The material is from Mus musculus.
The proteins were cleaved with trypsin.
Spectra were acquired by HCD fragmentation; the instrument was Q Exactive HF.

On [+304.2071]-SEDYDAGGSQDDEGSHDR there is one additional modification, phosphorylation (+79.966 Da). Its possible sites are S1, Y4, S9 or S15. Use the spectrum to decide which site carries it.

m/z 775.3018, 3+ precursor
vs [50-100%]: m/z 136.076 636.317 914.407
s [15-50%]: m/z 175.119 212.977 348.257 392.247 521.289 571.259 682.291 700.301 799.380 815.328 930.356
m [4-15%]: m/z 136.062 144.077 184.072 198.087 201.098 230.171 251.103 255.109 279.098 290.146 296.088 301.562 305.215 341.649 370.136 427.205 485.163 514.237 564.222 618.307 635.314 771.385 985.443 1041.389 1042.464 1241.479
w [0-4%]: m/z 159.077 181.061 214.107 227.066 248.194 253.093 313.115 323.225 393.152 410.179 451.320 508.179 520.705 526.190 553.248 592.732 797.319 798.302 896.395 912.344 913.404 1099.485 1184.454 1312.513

b4 at 799.380, b5 at 914.407 and b6 at 985.443 can be explained by S9 but not by Y4. It is S9, and not S15, that fits y5 at 571.259, y6 at 700.301 and y7 at 815.328. The observation of b2 at 521.289, b3 at 636.317 and b5 at 914.407 is consistent with S9 and inconsistent with S1. The residue carrying it is S9: [+304.2071]-SEDYDAGGS[+79.9663]QDDEGSHDR.

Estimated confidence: almost certain
Assigned peaks: imm Y 136.076; y1 175.119; y3++ 214.107; internal-DY-CO 251.103; internal-HD 253.093; internal-DY 279.098; y2 290.146; whole tag 305.215; y6-H2O++ 341.649; b1 392.247; y3-NH3 410.179; y3 427.205; y4 514.237; y9-H2O++ 520.705; b2 521.289; y5-H2O 553.248; y10-H3PO4++ 564.222; y5 571.259; y11-H3PO4++ 592.732; b3-H2O 618.307; b3 636.317; y6-H2O 682.291; y6 700.301; a4 771.385; y7-H2O 797.319; y7-NH3 798.302; b4 799.380; y7 815.328; b5-H2O 896.395; y8-H2O 912.344; b5 914.407; y8 930.356; b6 985.443; y9-NH3 1041.389; b7 1042.464; b8 1099.485; y11-H3PO4 1184.454; y12-H3PO4 1241.479; y13-H3PO4 1312.513